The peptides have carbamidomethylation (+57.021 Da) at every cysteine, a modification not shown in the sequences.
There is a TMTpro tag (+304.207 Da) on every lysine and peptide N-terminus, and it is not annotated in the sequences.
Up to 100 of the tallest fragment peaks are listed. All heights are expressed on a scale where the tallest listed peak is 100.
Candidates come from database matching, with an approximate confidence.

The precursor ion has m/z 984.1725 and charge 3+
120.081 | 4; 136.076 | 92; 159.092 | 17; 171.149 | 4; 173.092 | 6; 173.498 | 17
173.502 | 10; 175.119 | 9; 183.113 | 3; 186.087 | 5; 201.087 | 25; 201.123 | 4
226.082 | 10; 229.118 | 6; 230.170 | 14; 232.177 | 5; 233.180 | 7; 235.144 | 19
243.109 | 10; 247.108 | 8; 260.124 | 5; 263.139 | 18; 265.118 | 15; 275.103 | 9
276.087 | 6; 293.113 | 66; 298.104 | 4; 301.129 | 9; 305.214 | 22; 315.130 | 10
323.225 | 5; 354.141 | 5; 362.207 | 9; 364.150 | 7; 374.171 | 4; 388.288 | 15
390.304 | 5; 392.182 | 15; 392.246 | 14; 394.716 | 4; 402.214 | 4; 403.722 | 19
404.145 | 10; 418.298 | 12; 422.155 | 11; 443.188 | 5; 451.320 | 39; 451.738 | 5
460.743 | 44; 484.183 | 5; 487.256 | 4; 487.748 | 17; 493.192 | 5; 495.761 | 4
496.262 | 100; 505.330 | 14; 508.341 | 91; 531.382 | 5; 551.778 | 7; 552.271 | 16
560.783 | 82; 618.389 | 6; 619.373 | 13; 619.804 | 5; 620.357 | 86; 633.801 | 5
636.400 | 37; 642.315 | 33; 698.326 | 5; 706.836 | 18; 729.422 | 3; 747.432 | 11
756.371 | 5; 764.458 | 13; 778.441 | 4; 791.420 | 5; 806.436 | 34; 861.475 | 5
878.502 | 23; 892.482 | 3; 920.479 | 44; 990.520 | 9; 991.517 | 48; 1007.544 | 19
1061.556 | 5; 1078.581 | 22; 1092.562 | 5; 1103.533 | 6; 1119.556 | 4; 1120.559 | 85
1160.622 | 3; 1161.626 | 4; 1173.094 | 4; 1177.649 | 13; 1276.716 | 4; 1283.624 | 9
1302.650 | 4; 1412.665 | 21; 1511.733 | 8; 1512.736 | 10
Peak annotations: Imm-Y = 136.076; Imm-W = 159.092; internal AE-CO = 173.092; internal NA = 186.087; internal AE = 201.087; internal LD-CO = 201.123; internal LD = 229.118; internal VY-CO = 235.144; internal NQ = 243.109; internal VY = 263.139; internal EY-CO = 265.118; internal EY-H2O = 275.103; internal EY = 293.113; internal WN = 301.129; tag ion = 305.214; internal NAE = 315.130; internal VYV = 362.207; internal AEY = 364.150; internal YEV-H2O = 374.171; internal YEV = 392.182; b1 = 392.246; internal EYE-H2O = 404.145; internal EYE = 422.155; internal AENQ = 443.188; y1 = 451.320; internal AEYE = 493.192; y6-NH3²⁺ = 495.761; b2 = 505.330; y2 = 508.341; y3-H2O = 618.389; y3-NH3 = 619.373; b3 = 620.357; y3 = 636.400; y4-NH3 = 747.432; y4 = 764.458; a4 = 778.441; b4 = 806.436; y5-NH3 = 861.475; y5 = 878.502; a5 = 892.482; b5 = 920.479; y6-NH3 = 990.520; b6 = 991.517; y6 = 1007.544; y7-NH3 = 1061.556; y7 = 1078.581; a7 = 1092.562; b7-NH3 = 1103.533; b7 = 1120.559; y8-NH3 = 1160.622; y8-NH3+i = 1161.626; y8 = 1177.649; y9 = 1276.716; b8 = 1283.624; b9 = 1412.665; b10 = 1511.733; b10+i = 1512.736
Leading candidate: SLDWNAEYEVYVVAENQQGK (99%)
PTMs: only the fixed ones | Calculated monoisotopic mass: 2949.5005 Da | Precursor mass error: -1.7 ppm | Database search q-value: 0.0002 | Protein: Neural cell adhesion molecule 1 (Ncam1, P13596) | Species: Rattus norvegicus | Stretches of unproven order: none

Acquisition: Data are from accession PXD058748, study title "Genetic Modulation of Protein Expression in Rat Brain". The sample was taken from Rattus norvegicus. Conditions of this sample: material: whole brain. Enzymatic digestion was performed using trypsin. MS instrument: Orbitrap Fusion | fragmentation: HCD.